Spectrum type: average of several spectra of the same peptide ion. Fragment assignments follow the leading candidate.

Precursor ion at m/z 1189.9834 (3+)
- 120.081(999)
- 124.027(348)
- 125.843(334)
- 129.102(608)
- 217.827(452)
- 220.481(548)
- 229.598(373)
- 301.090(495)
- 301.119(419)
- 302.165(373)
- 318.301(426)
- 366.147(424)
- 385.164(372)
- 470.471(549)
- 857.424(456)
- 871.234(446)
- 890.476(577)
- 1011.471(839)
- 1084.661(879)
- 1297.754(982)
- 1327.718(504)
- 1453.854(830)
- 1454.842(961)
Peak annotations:
120.081,immonium F
857.424,b7
1084.661,y10
1297.754,y13
1453.854,y15
1454.842,y15+i
Interpretation: VTHQMLFNTDQVIEVFVIGVGGVGGALLEQLKR (low, 60%)

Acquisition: Origin (species): Escherichia coli. Fragmentation mode: HCD.